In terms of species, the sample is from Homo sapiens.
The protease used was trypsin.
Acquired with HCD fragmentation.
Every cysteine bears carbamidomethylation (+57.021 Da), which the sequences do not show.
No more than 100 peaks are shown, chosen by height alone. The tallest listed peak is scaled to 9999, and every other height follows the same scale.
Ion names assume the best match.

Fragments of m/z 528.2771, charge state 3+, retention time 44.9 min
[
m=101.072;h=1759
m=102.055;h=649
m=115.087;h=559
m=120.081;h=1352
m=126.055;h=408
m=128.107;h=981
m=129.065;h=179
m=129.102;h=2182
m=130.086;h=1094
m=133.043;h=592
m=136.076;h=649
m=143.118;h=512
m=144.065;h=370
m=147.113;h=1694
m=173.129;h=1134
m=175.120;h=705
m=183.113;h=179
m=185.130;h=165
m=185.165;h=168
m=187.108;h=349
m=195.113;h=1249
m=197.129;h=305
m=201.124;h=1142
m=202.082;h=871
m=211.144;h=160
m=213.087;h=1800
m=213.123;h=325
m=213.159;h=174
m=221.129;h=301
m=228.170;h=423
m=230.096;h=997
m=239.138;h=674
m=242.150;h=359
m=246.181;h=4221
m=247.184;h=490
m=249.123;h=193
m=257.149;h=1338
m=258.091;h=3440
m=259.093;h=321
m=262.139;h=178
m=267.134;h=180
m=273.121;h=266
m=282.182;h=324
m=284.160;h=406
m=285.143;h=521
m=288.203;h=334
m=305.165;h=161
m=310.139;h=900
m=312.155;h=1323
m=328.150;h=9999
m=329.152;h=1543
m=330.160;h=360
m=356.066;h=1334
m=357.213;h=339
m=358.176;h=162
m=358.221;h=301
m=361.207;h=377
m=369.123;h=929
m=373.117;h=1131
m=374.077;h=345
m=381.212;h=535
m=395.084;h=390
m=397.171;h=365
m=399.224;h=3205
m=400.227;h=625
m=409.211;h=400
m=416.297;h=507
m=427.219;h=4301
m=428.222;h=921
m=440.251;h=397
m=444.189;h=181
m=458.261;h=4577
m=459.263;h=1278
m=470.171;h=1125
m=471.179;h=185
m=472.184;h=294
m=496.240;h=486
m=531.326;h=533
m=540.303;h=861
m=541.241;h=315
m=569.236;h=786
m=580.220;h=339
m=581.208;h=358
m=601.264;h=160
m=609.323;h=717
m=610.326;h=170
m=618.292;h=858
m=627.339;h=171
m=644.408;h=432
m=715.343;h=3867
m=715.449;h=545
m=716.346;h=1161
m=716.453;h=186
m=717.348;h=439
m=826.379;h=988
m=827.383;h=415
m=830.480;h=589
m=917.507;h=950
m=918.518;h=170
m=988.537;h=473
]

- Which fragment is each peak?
  147.11 y1+ | 246.18 y2+ | 361.21 y3+ | 458.26 y4+ | 618.29 y5+ | 715.34 y6+ | 358.18 y6++ | 213.12 b2+ | 328.15 b3+ | 427.22 b4+ | 540.30 b5+ | 627.34 b6+ | 129.10 y1-H2O+ | 130.09 y1-NH3+ | 228.17 y2-H2O+ | 440.25 y4-H2O+ | 601.26 y5-NH3+ | 826.38 y7-NH3+ | 195.11 b2-H2O+ | 310.14 b3-H2O+ | 409.21 b4-H2O+ | 609.32 b6-H2O+ | 128.11 a1+ | 185.13 a2+ | 399.22 a4+ | 173.13 int. IS-CO | 183.11 int. IS-H2O | 185.17 int. VI-CO | 201.12 int. IS | 213.09 int. PD | 213.16 int. VI | 230.10 int. PC-CO | 242.15 int. IQ | 258.09 int. PC | 312.16 int. PDV | 373.12 int. CPD | 470.17 int. PCPD | 472.18 int. CPDV | 569.24 int. PCPDV | 101.07 imm Q | 133.04 imm C(cam) | 247.18 y2+ isotope | 259.09 int. PC isotope | 329.15 b3+ isotope | 400.23 a4+ isotope | 428.22 b4+ isotope | 459.26 y4+ isotope | 471.18 int. PCPD isotope | 610.33 b6-H2O+ isotope | 716.35 y6+ isotope | 717.35 y6+ 2nd isotope | 827.38 y7-NH3+ isotope

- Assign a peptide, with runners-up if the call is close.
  {"(+42.01)-LGDVISIQPCPDVK": "secure"}

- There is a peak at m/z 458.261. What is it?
  m/z 458.261, ion y4+, the last 4 residues (PDVK), charge 1+.